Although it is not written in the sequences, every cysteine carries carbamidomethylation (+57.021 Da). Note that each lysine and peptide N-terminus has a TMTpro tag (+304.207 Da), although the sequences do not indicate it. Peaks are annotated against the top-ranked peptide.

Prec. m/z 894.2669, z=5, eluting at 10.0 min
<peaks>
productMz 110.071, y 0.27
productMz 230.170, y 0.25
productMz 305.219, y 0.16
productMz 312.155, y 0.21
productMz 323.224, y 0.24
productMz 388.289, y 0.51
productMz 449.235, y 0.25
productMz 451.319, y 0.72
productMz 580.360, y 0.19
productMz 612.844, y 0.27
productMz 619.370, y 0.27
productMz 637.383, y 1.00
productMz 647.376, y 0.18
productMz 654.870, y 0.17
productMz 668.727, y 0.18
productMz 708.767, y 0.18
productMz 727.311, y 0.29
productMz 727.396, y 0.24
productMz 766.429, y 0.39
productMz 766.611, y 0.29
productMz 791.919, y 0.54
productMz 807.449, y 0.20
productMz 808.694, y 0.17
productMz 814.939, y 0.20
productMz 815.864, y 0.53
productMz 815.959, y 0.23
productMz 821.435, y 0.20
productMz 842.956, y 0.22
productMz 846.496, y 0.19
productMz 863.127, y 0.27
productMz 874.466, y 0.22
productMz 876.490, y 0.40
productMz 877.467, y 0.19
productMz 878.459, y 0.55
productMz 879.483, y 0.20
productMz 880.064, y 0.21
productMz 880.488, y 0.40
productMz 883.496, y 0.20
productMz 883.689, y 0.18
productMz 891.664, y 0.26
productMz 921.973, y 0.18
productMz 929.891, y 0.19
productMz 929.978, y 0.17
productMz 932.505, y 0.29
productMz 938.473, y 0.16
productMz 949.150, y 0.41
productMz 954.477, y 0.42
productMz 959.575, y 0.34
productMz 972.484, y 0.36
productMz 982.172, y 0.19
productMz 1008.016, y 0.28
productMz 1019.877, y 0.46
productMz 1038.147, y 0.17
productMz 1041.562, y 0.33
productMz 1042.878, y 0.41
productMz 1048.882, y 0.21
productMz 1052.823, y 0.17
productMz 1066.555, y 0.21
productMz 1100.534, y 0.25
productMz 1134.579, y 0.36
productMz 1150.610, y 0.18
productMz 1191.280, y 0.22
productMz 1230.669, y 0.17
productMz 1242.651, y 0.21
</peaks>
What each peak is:
637.383  y3
451.319  y1
791.919  b12(2+)
954.477  y6
766.429  y4
959.575  b6
619.370  y3-H2O
612.844  b8(2+)
110.071  imm(H)
449.235  y5(2+)
1100.534  b19(2+)
727.396  b11(2+)
312.155  internal PDV
846.496  b5
580.360  y2
Leading candidate: GEEILIQHSAAETSGDAGEKPDVLSQELGMEGEK (prob. 0.90)
Modified residues: only the fixed ones | Molecular formula: C172[13C]21H315N43[15N]6O68S | Calculated mass: 4466.2944 Da | Bonds covered: 12 of 33 | Source protein: Nesprin-1 (SYNE1, Q8NF91) | Organism: Homo sapiens

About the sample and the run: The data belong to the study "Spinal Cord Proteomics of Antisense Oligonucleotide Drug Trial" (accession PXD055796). This one is from Homo sapiens. Sample conditions: run type: fraction series; material: spinal cord tissue; extract: high-pH reversed-phase peptide fraction; fraction: 54. The sample was digested using trypsin. Instrument: Orbitrap Astral (fragmentation by HCD).